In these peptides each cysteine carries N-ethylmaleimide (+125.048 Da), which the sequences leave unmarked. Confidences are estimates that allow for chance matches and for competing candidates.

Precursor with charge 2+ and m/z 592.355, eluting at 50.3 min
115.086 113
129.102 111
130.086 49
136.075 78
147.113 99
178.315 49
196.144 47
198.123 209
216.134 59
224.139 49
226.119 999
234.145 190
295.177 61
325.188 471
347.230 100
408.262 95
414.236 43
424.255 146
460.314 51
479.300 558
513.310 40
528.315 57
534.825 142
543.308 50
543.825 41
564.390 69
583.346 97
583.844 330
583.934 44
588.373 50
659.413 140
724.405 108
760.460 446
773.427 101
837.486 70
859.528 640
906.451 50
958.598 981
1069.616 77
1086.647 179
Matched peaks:
129.102,y(1)-H2O
130.086,y(1)-NH3
147.113,y(1)
198.123,a(2)
216.134,y(2)-H2O
226.119,b(2)
234.145,y(2)
325.188,b(3)
347.230,y(3)
414.236,int. TAQI
424.255,b(4)
460.314,y(4)
534.825,y(10)-H2O++
543.825,y(10)++
583.346,precursor-H2O++
583.844,precursor-NH3++
588.373,y(5)
659.413,y(6)
724.405,b(7)
760.460,y(7)
837.486,b(8)
859.528,y(8)
958.598,y(9)
1069.616,y(10)-NH3
1086.647,y(10)
ID: PQVVTAQILSK - almost certain
Modified residues: none
Calculated mass: 1182.6972 Da
Share of listed intensity explained: 80%
Bond coverage: 10 of 10
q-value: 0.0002
Order taken from the database: none

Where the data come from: The study covers Yarrowia lipolytica and Rhodotorula toruloides. Experimental condition: strain: IFO0880; material: cells; method: label-free data-dependent acquisition, Orbitrap Fusion Lumos. Enzymatic digestion was performed using trypsin. Fragmentation mode: HCD.